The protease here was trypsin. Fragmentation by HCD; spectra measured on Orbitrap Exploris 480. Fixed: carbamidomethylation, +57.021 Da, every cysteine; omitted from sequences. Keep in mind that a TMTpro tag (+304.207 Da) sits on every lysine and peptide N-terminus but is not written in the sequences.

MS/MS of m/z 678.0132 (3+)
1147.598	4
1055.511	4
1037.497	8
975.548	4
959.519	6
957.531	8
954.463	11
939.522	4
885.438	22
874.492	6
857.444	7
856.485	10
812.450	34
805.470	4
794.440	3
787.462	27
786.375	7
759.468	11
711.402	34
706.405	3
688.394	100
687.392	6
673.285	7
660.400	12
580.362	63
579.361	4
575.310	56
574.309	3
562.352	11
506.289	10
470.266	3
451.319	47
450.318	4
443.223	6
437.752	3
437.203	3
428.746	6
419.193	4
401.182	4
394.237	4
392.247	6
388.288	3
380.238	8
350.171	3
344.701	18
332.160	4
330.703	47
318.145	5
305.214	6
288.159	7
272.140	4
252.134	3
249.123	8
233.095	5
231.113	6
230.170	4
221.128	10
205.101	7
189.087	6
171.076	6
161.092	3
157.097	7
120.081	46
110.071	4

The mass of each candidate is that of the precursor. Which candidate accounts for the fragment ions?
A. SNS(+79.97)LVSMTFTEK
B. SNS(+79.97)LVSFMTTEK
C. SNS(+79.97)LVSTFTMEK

C = SNS(+79.97)LVSTFTMEK.

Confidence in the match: 0.99
Fragment ions: y1+ +K 451.319 | y2+ +E 580.362 | y3+ +M 711.402 | y4+ +T 812.450 | y5+ +F 959.519 | y7+ +ST 1147.598 | y7++ 574.309 | b1+ +S 392.247 | b2+ +N 506.289 | b3+ +S(+79.97) 673.285 | b4+ +L 786.375 | b5+ +V 885.438 | y2-H2O+ 562.352 | y4-H2O+ 794.440 | b3-H3PO4+ 575.310 | b4-H3PO4+ 688.394 | b5-H3PO4+ 787.462 | b6-H3PO4+ 874.492 | b6-H2O+ 954.463 | b7-H3PO4+ 975.548 | b7-H2O+ 1055.511 | a5+ 857.444 | int ST-CO 161.092 | int ST-H2O 171.076 | int ST 189.087 | int TM-CO 205.101 | int TF-CO 221.128 | int TF-H2O 231.113 | int TM 233.095 | int TF 249.123 | int TFT-H2O 332.160 | int TFT 350.171 | int STFT 437.203 | immonium F 120.081 | tag ion 305.214